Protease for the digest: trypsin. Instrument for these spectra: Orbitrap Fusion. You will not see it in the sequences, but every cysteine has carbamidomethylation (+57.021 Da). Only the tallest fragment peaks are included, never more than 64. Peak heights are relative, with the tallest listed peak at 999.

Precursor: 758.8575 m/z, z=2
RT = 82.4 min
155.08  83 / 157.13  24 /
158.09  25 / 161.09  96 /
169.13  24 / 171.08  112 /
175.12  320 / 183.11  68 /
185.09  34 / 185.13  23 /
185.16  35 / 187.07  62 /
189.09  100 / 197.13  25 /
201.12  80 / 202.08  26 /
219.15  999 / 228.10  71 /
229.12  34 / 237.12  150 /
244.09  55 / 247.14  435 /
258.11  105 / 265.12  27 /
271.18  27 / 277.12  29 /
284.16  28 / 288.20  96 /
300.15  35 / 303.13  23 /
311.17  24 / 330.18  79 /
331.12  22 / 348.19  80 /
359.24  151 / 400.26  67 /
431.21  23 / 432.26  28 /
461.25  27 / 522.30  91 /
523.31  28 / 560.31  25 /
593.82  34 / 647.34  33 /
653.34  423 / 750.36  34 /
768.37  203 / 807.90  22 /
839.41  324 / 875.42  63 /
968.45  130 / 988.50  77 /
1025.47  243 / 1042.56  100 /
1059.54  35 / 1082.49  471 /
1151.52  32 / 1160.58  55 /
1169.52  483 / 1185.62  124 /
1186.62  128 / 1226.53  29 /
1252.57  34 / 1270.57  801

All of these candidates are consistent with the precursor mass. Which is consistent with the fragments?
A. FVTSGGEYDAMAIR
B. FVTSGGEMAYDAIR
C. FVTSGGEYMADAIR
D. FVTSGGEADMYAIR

Answer D: FVTSGGEADMYAIR. Matched b and y ions by option: 11 for A, 11 for B, 11 for C and 14 for D.

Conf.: very high
Explained peaks: [(219.15, "a2"), (1270.57, "y12"), (1169.52, "y11"), (1082.49, "y10"), (247.14, "b2"), (653.34, "y5"), (839.41, "y7"), (175.12, "y1"), (1025.47, "y9"), (768.37, "y6"), (359.24, "y3"), (968.45, "y8"), (171.08, "int TS-H2O"), (258.11, "int GEA"), (189.09, "int TS"), (161.09, "int TS-CO"), (288.20, "y2"), (522.30, "y4"), (201.12, "int VT"), (348.19, "b3"), (330.18, "b3-H2O"), (183.11, "int VT-H2O"), (187.07, "int GE"), (244.09, "int GGE"), (1252.57, "y12-H2O"), (1151.52, "y11-H2O"), (271.18, "y2-NH3"), (202.08, "int SGG"), (158.09, "y1-NH3"), (157.13, "int AI-CO"), (185.13, "int AI"), (303.13, "int TSGG"), (331.12, "int SGGE")]
Probable second peptide in the scan: GPMATAISENADALR (2+, m/z 758.88): b2 155.08, y8 875.42, y9 988.50, y10 1059.54, y11 1160.58